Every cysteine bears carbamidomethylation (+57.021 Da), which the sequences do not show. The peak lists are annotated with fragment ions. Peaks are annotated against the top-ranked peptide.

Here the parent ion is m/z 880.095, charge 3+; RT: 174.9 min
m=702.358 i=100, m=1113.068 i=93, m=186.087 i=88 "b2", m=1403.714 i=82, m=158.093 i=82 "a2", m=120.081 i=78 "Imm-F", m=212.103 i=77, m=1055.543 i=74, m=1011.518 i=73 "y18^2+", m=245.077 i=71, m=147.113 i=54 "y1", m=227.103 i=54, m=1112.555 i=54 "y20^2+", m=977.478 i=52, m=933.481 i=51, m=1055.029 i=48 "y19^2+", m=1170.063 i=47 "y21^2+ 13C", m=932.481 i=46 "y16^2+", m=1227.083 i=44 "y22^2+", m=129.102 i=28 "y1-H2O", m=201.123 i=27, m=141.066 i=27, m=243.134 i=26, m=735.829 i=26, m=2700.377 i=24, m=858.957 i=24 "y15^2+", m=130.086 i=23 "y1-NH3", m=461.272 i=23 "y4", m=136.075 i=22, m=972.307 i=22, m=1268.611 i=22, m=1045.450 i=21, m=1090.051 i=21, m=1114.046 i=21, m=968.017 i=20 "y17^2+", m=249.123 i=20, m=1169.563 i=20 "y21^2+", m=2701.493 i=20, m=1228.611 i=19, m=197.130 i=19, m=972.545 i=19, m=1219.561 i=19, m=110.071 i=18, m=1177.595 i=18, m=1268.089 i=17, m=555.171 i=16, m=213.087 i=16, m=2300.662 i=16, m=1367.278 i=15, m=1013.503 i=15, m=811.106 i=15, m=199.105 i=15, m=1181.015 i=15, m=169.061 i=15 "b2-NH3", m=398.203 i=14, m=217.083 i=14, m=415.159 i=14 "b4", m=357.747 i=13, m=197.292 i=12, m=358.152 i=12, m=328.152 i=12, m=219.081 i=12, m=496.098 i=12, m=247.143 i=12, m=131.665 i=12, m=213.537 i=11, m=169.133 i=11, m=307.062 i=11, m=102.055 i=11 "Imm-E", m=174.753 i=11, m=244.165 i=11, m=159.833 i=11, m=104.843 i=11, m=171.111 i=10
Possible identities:
1. NADNN(deam)SSAFTALSEERDQLLSQVK (prob. 0.90)
Elemental formula: C109H176N32O44
Monoisotopic mass: 2637.2518 Da
Matched intensity: 36%
Protein: Golgin subfamily B member 1 (GOLGB1, Q14789)
Stretches of unproven order: N1-A2, T10-L20, S21-V23

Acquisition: Organism(s): Homo sapiens. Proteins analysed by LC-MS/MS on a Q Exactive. Recorded for this sample: method: Q Exactive, LC-MS/MS. Proteolytic enzyme: trypsin. The spectra were recorded with HCD fragmentation.